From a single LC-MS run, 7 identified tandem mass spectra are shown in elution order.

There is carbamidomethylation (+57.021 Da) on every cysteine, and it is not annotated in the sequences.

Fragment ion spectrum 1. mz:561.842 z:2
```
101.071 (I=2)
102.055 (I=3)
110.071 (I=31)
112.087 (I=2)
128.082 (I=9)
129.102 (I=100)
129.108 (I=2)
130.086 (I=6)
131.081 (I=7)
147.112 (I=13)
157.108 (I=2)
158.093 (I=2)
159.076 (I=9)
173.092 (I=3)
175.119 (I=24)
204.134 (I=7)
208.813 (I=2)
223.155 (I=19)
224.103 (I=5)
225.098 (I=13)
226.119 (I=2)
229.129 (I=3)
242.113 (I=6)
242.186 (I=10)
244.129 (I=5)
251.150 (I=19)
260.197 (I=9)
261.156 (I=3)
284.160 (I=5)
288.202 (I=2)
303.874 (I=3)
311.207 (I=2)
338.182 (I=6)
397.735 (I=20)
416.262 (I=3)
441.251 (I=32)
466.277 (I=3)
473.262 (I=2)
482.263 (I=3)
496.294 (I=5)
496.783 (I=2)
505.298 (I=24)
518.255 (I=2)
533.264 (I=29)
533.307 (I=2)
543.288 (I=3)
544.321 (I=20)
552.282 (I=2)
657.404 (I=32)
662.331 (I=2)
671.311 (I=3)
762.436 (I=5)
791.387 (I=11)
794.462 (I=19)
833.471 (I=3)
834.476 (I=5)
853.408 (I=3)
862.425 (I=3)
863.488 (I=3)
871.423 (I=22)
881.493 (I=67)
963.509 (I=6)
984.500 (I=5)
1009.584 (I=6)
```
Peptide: IKSHIQQLR
Probability correct: 99%
What each peak is:
- 881.493: y7
- 441.251: y7(2+)
- 657.404: y5
- 110.071: imm(H)
- 505.298: y8(2+)
- 175.119: y1
- 544.321: y4
- 397.735: y6(2+)
- 251.150: HI internal
- 223.155: HI-CO internal
- 794.462: y6
- 225.098: SH internal
- 242.186: b2
- 338.182: SHI internal
- 1009.584: y8
- 496.294: y8-H2O(2+)
- 863.488: y7-H2O
- 466.277: b4
- 416.262: y3
- 288.202: y2
- 311.207: b3-H2O
- 158.093: y1-NH3
- 112.087: imm(R-NH3)
- 101.071: imm(Q)
- 496.783: y8-NH3(2+)
- 157.108: y1-H2O

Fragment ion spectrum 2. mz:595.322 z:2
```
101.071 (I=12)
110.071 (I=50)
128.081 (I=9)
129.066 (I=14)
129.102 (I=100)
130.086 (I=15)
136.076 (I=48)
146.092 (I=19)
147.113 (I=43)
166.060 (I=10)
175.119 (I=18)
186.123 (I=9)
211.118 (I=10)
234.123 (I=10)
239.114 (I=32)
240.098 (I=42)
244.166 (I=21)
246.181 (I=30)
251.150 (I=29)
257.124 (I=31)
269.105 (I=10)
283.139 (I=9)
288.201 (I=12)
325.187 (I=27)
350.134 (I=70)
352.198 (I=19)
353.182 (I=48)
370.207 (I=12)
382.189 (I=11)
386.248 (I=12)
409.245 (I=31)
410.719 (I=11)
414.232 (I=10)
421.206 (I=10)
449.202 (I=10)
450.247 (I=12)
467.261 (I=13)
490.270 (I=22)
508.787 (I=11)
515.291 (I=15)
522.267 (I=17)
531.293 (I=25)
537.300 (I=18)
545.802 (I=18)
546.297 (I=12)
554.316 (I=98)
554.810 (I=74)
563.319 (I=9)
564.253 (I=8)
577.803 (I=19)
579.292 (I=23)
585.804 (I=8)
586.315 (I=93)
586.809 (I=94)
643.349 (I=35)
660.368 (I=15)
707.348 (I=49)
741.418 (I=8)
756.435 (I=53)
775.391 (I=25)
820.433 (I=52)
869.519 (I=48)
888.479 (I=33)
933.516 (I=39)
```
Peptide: QQILQEM(+15.99)RK
Probability correct: 99%
What each peak is:
- 129.102: y1-H2O
- 586.809: prec-NH3(2+)
- 586.315: prec-H2O(2+)
- 756.435: y6-CH4SO
- 820.433: y6
- 707.348: y5
- 869.519: y7-CH4SO
- 353.182: b3-NH3
- 147.113: y1
- 240.098: b2-NH3
- 933.516: y7
- 643.349: y5-CH4SO
- 239.114: b2-H2O
- 257.124: b2
- 531.293: y8(2+)
- 579.292: y4
- 352.198: b3-H2O
- 522.267: b8(2+)
- 130.086: y1-NH3
- 515.291: y4-CH4SO
- 467.261: y7(2+)
- 450.247: y3
- 386.248: y3-CH4SO
- 370.207: b3
- 101.071: a1
- 410.719: y6(2+)
- 563.319: prec-CH4SO(2+)

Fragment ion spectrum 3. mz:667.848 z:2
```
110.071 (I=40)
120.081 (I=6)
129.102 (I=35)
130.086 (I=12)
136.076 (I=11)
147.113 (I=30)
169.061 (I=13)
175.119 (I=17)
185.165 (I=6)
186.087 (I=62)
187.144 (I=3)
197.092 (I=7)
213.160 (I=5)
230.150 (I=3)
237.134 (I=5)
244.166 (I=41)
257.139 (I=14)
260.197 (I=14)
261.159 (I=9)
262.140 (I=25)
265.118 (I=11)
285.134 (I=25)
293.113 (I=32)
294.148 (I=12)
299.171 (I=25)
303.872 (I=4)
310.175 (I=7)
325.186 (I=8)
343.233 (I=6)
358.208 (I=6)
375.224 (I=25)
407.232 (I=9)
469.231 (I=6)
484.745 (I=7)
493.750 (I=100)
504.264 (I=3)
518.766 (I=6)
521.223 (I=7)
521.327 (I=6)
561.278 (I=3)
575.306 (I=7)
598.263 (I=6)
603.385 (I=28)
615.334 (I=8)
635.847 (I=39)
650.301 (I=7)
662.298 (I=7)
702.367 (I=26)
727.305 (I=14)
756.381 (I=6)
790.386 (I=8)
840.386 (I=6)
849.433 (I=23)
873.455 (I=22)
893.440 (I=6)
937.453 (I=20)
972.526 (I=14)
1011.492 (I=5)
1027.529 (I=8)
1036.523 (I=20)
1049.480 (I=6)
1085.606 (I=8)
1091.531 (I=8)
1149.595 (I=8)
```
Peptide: GQIVFM(+15.99)NREPK
Probability correct: 99%
What each peak is:
- 186.087: b2
- 244.166: y2
- 635.847: prec-CH4SO(2+)
- 129.102: y1-H2O
- 147.113: y1
- 299.171: b3
- 873.455: y7-CH4SO
- 937.453: y7
- 1036.523: y8
- 972.526: y8-CH4SO
- 169.061: b2-NH3
- 130.086: y1-NH3
- 1027.529: b9-CH4SO
- 790.386: y6
- 1085.606: y9-CH4SO
- 1091.531: b9
- 575.306: y9(2+)
- 518.766: y8(2+)
- 120.081: imm(F)
- 469.231: y7(2+)

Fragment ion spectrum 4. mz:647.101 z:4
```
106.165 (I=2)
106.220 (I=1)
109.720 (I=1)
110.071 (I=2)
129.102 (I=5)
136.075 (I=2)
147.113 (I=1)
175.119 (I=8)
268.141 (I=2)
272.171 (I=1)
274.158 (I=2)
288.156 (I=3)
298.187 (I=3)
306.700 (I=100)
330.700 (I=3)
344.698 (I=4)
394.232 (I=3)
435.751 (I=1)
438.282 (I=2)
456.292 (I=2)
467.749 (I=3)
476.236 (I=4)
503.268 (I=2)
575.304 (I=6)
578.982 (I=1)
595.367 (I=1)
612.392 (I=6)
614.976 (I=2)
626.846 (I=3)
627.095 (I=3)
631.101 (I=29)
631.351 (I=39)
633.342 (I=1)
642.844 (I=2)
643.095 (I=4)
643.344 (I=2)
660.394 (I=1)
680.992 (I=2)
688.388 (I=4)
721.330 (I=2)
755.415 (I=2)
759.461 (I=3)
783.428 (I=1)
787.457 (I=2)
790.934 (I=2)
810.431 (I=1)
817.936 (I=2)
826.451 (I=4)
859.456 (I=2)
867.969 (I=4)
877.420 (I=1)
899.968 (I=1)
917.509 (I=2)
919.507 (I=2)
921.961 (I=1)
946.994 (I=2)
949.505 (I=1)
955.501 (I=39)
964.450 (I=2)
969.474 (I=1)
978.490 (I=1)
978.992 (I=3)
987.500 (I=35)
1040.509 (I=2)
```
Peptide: (-17.03)-QRAHVIVM(+15.99)AATNRPNSIDPALRR
Probability correct: 90%
What each peak is:
- 306.700: y5(2+)
- 631.351: prec-CH4SO(4+)+i
- 987.500: b18(2+)
- 631.101: prec-CH4SO(4+)
- 175.119: y1
- 575.304: b5
- 612.392: y5
- 688.388: b6
- 826.451: y15(2+)
- 344.698: b6(2+)
- 476.236: b4
- 643.095: prec-NH3(4+)+i
- 867.969: y16-CH4SO(2+)
- 298.187: y5-NH3(2+)
- 467.749: b8(2+)
- 759.461: a7
- 394.232: b7(2+)
- 978.992: b18-NH3(2+)
- 288.156: b5(2+)
- 643.344: prec-NH3(4+)+2i
- 787.457: b7
- 642.844: prec-NH3(4+)
- 110.071: imm(H)
- 503.268: b9(2+)
- 268.141: b2
- 817.936: y15-NH3(2+)
- 755.415: y13(2+)
- 438.282: PALR internal
- 917.509: y17-CH4SO(2+)
- 790.934: y14(2+)
- 633.342: y17(3+)
- 595.367: y5-NH3
- 660.394: a6
- 949.505: y17(2+)
- 899.968: y16(2+)
- 978.490: b18-H2O(2+)

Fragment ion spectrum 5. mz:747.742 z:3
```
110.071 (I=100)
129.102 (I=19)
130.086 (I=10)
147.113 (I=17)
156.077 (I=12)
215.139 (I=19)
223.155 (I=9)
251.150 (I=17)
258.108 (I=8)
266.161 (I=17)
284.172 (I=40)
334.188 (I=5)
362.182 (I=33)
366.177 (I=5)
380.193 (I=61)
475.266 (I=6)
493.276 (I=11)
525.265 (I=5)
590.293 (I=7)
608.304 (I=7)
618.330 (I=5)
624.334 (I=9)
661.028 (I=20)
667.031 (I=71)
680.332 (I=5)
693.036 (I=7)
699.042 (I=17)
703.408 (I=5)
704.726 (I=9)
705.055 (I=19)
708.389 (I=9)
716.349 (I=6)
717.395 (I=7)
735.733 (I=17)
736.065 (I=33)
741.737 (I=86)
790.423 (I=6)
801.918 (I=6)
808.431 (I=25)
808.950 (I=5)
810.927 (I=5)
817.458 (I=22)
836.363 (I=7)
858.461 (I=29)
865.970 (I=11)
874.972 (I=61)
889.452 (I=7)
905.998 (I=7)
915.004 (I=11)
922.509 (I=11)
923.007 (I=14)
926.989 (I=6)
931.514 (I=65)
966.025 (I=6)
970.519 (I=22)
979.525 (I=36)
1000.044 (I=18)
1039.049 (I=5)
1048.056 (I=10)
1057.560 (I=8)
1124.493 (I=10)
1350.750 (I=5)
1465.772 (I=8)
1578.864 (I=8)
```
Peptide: ELHLDNNKLTRVPGGLAEHK
Probability correct: 90%
What each peak is:
- 110.071: imm(H)
- 741.737: prec-H2O(3+)
- 667.031: y18(3+)
- 931.514: y17(2+)
- 874.972: y16(2+)
- 380.193: b3
- 284.172: y2
- 979.525: b18(2+)
- 362.182: b3-H2O
- 808.431: y8
- 817.458: y15(2+)
- 970.519: b18-H2O(2+)
- 705.055: y19(3+)+i
- 129.102: y1-H2O
- 215.139: a2
- 1000.044: y18(2+)
- 266.161: y2-H2O
- 251.150: LH internal
- 147.113: y1
- 923.007: y17-NH3(2+)
- 915.004: b17(2+)
- 865.970: y16-H2O(2+)
- 493.276: b4
- 922.509: y17-H2O(2+)
- 130.086: y1-NH3
- 1048.056: b19(2+)
- 704.726: y19(3+)
- 708.389: b12-H2O(2+)
- 223.155: LH-CO internal
- 717.395: b12(2+)
- 608.304: b5
- 590.293: b5-H2O
- 905.998: b17-H2O(2+)
- 475.266: b4-H2O
- 790.423: y8-H2O
- 366.177: HLD internal
- 1039.049: b19-H2O(2+)
- 808.950: y15-NH3(2+)
- 525.265: PGGLAE internal

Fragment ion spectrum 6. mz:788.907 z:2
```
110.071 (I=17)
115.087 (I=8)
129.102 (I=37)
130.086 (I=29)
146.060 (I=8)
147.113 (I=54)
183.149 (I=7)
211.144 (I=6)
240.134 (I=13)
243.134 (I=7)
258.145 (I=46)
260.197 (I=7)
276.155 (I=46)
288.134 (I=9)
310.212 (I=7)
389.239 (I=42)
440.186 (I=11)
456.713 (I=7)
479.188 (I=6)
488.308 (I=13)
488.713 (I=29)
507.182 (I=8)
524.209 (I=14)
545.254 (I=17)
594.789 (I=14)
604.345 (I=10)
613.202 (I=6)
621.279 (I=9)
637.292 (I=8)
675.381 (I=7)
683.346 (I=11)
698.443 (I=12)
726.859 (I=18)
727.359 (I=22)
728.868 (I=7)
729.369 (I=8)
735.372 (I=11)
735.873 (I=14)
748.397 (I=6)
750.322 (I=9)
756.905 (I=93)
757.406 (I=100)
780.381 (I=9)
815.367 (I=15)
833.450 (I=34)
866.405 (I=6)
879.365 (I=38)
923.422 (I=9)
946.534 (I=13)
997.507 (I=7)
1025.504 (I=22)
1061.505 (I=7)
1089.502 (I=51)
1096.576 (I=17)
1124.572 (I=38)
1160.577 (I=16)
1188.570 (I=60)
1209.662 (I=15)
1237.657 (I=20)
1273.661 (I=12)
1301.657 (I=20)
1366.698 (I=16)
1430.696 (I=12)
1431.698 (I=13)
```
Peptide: RYGPM(+15.99)EEPLVIEK
Probability correct: 99%
What each peak is:
- 757.406: prec-CH4SO(2+)+i
- 756.905: prec-CH4SO(2+)
- 1188.570: b10
- 147.113: y1
- 1089.502: b9
- 276.155: y2
- 258.145: y2-H2O
- 389.239: y3
- 879.365: b7
- 1124.572: b10-CH4SO
- 129.102: y1-H2O
- 130.086: y1-NH3
- 488.713: b8(2+)
- 1025.504: b9-CH4SO
- 1301.657: b11
- 1237.657: b11-CH4SO
- 545.254: b9(2+)
- 1366.698: b12-CH4SO
- 1160.577: a10
- 815.367: b7-CH4SO
- 594.789: b10(2+)
- 488.308: y4
- 1431.698: b12+i
- 698.443: y6
- 1273.661: a11
- 1430.696: b12
- 440.186: b7(2+)
- 750.322: b6
- 621.279: b5
- 183.149: PL-CO internal
- 310.212: PLV internal
- 1061.505: a9
- 243.134: IE internal
- 211.144: PL internal

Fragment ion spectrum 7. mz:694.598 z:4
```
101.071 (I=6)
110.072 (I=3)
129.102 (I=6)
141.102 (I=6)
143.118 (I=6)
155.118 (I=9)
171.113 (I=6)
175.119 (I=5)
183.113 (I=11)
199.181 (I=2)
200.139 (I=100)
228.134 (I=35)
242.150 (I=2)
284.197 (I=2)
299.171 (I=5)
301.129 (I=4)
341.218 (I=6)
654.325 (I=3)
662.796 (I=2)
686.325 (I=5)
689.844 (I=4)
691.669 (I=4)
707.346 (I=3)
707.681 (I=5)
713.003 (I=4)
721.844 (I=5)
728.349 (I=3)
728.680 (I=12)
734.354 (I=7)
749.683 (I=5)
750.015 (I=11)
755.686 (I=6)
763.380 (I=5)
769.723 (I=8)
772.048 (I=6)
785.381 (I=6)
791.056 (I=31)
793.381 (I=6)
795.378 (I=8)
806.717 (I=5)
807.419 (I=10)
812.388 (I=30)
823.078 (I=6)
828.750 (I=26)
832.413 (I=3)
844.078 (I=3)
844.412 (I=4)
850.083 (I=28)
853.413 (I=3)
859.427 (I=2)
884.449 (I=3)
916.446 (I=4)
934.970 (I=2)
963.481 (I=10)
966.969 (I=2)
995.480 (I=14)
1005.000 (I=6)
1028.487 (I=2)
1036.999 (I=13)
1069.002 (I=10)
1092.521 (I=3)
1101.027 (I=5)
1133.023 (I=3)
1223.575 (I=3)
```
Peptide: NIIGLQM(+15.99)GTNKFASQQGM(+15.99)TAYGTRR
Probability correct: 99%
What each peak is:
- 200.139: a2
- 228.134: b2
- 812.388: y22(3+)
- 850.083: y23(3+)
- 995.480: y18(2+)
- 1036.999: y19-CH4SO(2+)
- 963.481: y18-CH4SO(2+)
- 1069.002: y19(2+)
- 795.378: y14(2+)
- 341.218: b3
- 793.381: y21(3+)
- 143.118: IG-CO internal
- 171.113: IG internal
- 755.686: y20(3+)
- 101.071: imm(Q)
- 1101.027: y20-CH4SO(2+)
- 299.171: GLQ internal
- 763.380: y14-CH4SO(2+)
- 686.325: y12(2+)
- 175.119: y1
- 721.844: y13(2+)
- 713.003: y19(3+)
- 916.446: y16(2+)
- 689.844: y13-CH4SO(2+)
- 884.449: y16-CH4SO(2+)
- 654.325: y12-CH4SO(2+)
- 1133.023: y20(2+)
- 1028.487: y9
- 284.197: IIG internal
- 242.150: LQ internal
- 859.427: y15(2+)
- 934.970: y17-CH4SO(2+)
- 966.969: y17(2+)

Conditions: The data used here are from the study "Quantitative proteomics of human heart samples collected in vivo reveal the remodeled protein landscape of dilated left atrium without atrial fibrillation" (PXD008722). The sample was sourced from Homo sapiens. Sample conditions: material: right atrium biopsy; clinical group: mitral valve regurgitation; fraction: 7. Digestion: trypsin. Measured on Q Exactive (HCD).